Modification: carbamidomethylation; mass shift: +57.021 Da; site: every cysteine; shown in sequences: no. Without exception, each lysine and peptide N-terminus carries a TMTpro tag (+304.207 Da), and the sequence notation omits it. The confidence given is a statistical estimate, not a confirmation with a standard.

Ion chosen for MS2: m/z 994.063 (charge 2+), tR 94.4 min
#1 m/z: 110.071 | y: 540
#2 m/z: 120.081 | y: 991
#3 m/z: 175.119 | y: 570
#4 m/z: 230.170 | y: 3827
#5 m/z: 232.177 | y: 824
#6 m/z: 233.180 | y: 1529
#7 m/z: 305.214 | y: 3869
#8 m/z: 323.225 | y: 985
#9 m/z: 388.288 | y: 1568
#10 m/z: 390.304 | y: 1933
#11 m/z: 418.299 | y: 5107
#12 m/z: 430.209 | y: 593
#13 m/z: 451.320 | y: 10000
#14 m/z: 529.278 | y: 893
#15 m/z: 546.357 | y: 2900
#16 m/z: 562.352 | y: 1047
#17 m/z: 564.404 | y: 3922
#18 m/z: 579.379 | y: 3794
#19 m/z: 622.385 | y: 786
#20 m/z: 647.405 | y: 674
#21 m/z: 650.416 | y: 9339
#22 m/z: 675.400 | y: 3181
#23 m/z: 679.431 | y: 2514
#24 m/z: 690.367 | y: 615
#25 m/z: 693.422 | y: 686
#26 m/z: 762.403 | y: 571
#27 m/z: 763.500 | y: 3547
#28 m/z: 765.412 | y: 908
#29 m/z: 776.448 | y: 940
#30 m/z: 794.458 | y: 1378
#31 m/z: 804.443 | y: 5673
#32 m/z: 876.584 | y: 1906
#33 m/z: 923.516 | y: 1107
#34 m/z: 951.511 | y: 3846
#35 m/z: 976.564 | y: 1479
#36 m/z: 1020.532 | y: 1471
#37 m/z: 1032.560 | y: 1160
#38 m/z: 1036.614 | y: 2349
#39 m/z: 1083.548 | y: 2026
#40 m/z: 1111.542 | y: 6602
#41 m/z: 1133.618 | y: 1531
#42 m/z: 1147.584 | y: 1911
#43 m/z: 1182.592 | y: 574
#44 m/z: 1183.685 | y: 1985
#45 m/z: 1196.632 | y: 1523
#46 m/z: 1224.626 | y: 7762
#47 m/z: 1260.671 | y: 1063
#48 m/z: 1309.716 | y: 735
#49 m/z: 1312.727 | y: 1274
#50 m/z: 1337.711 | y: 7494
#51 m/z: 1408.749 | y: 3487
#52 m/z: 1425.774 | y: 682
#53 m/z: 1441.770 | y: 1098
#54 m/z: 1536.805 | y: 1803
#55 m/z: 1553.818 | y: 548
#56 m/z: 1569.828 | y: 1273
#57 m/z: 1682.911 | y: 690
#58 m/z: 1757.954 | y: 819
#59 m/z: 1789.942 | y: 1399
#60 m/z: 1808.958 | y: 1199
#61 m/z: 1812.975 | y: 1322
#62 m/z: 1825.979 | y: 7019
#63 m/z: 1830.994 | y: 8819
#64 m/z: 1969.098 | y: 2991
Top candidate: LQEEFCLIAQK, very high
Mods: only the fixed ones | Chemical formula: C77[13C]14H149N17[15N]4O25S | Matched intensity: 63% | From protein: Oxysterol-binding protein (Osbpl6, A6HMH4) | Protein positions: 374-384 | Taxon: Rattus norvegicus | Observed mass: 1986.111 Da | Residues whose order the peaks leave open: none
What each peak is:
#1 m/z: 110.071 | y: 540 | ann: ?
#2 m/z: 120.081 | y: 991 | ann: imm. F
#3 m/z: 175.119 | y: 570 | ann: ?
#4 m/z: 230.170 | y: 3827 | ann: ?
#5 m/z: 232.177 | y: 824 | ann: ?
#6 m/z: 233.180 | y: 1529 | ann: ?
#7 m/z: 305.214 | y: 3869 | ann: whole tag
#8 m/z: 323.225 | y: 985 | ann: ?
#9 m/z: 388.288 | y: 1568 | ann: ?
#10 m/z: 390.304 | y: 1933 | ann: a1
#11 m/z: 418.299 | y: 5107 | ann: b1
#12 m/z: 430.209 | y: 593 | ann: ?
#13 m/z: 451.320 | y: 10000 | ann: y1
#14 m/z: 529.278 | y: 893 | ann: ?
#15 m/z: 546.357 | y: 2900 | ann: b2
#16 m/z: 562.352 | y: 1047 | ann: y2-NH3
#17 m/z: 564.404 | y: 3922 | ann: ?
#18 m/z: 579.379 | y: 3794 | ann: y2
#19 m/z: 622.385 | y: 786 | ann: ?
#20 m/z: 647.405 | y: 674 | ann: a3
#21 m/z: 650.416 | y: 9339 | ann: y3
#22 m/z: 675.400 | y: 3181 | ann: b3
#23 m/z: 679.431 | y: 2514 | ann: ?
#24 m/z: 690.367 | y: 615 | ann: ?
#25 m/z: 693.422 | y: 686 | ann: ?
#26 m/z: 762.403 | y: 571 | ann: ?
#27 m/z: 763.500 | y: 3547 | ann: y4
#28 m/z: 765.412 | y: 908 | ann: ?
#29 m/z: 776.448 | y: 940 | ann: a4
#30 m/z: 794.458 | y: 1378 | ann: ?
#31 m/z: 804.443 | y: 5673 | ann: b4
#32 m/z: 876.584 | y: 1906 | ann: y5
#33 m/z: 923.516 | y: 1107 | ann: a5
#34 m/z: 951.511 | y: 3846 | ann: b5
#35 m/z: 976.564 | y: 1479 | ann: ?
#36 m/z: 1020.532 | y: 1471 | ann: ?
#37 m/z: 1032.560 | y: 1160 | ann: ?
#38 m/z: 1036.614 | y: 2349 | ann: y6
#39 m/z: 1083.548 | y: 2026 | ann: a6
#40 m/z: 1111.542 | y: 6602 | ann: b6
#41 m/z: 1133.618 | y: 1531 | ann: ?
#42 m/z: 1147.584 | y: 1911 | ann: ?
#43 m/z: 1182.592 | y: 574 | ann: ?
#44 m/z: 1183.685 | y: 1985 | ann: y7
#45 m/z: 1196.632 | y: 1523 | ann: a7
#46 m/z: 1224.626 | y: 7762 | ann: b7
#47 m/z: 1260.671 | y: 1063 | ann: ?
#48 m/z: 1309.716 | y: 735 | ann: a8
#49 m/z: 1312.727 | y: 1274 | ann: y8
#50 m/z: 1337.711 | y: 7494 | ann: b8
#51 m/z: 1408.749 | y: 3487 | ann: b9
#52 m/z: 1425.774 | y: 682 | ann: ?
#53 m/z: 1441.770 | y: 1098 | ann: y9
#54 m/z: 1536.805 | y: 1803 | ann: b10
#55 m/z: 1553.818 | y: 548 | ann: ?
#56 m/z: 1569.828 | y: 1273 | ann: y10
#57 m/z: 1682.911 | y: 690 | ann: ?
#58 m/z: 1757.954 | y: 819 | ann: ?
#59 m/z: 1789.942 | y: 1399 | ann: ?
#60 m/z: 1808.958 | y: 1199 | ann: ?
#61 m/z: 1812.975 | y: 1322 | ann: ?
#62 m/z: 1825.979 | y: 7019 | ann: ?
#63 m/z: 1830.994 | y: 8819 | ann: ?
#64 m/z: 1969.098 | y: 2991 | ann: ?

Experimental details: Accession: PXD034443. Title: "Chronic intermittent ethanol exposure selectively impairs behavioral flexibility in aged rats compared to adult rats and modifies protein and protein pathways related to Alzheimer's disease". Sample organism: Rattus norvegicus. Sample conditions: material: hippocampus; time: young adult (8 weeks old at start); tmt mix: ethanol gavage and water gavage rats; fraction: 6. Digestion was done with trypsin. Note that the instrument was Q Exactive HF.